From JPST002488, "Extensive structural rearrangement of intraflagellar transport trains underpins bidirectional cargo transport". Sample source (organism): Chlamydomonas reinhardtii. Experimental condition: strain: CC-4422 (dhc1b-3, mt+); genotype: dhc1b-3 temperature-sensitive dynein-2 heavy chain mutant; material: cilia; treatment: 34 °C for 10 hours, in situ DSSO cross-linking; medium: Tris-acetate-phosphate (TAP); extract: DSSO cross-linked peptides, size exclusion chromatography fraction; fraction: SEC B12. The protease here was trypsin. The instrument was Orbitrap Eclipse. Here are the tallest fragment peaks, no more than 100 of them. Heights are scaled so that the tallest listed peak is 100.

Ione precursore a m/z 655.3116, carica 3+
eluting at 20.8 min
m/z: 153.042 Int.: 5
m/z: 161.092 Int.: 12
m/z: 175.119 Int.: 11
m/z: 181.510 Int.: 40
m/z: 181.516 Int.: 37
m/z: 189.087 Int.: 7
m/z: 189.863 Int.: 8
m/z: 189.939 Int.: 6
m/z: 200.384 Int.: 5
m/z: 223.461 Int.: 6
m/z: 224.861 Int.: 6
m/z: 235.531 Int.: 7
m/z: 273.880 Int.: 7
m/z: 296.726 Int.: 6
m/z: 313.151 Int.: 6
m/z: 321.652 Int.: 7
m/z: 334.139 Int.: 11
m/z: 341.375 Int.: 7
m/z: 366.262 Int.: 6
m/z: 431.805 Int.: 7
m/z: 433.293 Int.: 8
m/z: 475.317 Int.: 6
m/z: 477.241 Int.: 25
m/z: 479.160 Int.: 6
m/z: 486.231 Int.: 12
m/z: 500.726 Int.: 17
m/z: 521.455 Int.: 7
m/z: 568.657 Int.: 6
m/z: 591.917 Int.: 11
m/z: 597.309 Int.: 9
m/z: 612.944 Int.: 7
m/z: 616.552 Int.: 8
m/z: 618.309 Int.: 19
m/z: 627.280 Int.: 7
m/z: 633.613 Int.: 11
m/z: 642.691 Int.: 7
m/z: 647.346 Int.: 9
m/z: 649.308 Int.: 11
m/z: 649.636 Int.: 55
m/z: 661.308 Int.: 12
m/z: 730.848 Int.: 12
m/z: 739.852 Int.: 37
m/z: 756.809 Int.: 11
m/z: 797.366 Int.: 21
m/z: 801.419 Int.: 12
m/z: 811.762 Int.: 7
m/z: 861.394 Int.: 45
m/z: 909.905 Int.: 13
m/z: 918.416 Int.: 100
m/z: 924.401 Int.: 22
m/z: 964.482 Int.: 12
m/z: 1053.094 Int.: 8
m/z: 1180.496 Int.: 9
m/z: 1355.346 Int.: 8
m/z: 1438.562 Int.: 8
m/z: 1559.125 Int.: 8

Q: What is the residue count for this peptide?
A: Peptide length = 18 residues.

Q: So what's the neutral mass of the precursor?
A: First m/z − 1.00728, then × 3: 1962.913 Da.

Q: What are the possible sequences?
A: KNQDQDRDYGPGIGSSAR - 99%

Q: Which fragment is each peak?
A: 918.416 (y_17++); 649.636 (precursor-NH3+++); 861.394 (y_16++); 739.852 (y_14++); 477.241 (y_5+); 797.366 (y_15++); 618.309 (y_12++); 500.726 (b_8++); 909.905 (y_17-NH3++); 730.848 (y_14-H2O++); 964.482 (y_10+); 486.231 (b_4+); 801.419 (y_9+); 175.119 (y_1+); 649.308 (precursor-H2O+++); 647.346 (y_7+)

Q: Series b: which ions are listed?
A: b4 and b8.

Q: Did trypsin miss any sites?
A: Number missed: 2, directly after K1 and R7.

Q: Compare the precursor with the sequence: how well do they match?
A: Against the calculated m/z of 655.3121, the error is -0.7 ppm.

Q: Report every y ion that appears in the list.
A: y1, y5, y7, y9, y10, y12, y14, y15, y16 and y17.